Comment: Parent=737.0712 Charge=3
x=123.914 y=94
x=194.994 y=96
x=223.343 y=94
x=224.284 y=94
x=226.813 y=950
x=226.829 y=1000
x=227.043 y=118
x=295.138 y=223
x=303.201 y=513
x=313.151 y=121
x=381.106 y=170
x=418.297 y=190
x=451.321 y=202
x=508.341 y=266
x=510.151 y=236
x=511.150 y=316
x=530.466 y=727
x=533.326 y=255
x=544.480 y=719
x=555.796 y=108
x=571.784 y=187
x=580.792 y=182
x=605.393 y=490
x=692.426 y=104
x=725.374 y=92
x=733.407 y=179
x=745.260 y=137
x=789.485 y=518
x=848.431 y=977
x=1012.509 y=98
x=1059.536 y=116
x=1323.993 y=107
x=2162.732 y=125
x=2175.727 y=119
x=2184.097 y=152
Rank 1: (+304.21)-IN(+0.98)AEDPNTFLPSPGK(+304.21) [99%]
Chemical formula: C87[13C]14H159N19[15N]4O31 | Calculated monoisotopic mass: 2208.1923 Da | Precursor mass error: -0.3 ppm | Neutral mass: 2208.192 Da
Fragment matches: {"int PNT-18": 295.14, "y3^2+": 303.20, "int PNT": 313.15, "b1": 418.30, "y1": 451.32, "y2": 508.34, "b2": 533.33, "y3": 605.39, "y4": 692.43, "b4": 733.41, "y5": 789.49, "b5": 848.43, "b7": 1059.54}

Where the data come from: The proteins underwent trypsin digestion. Data were collected on Orbitrap Fusion Lumos.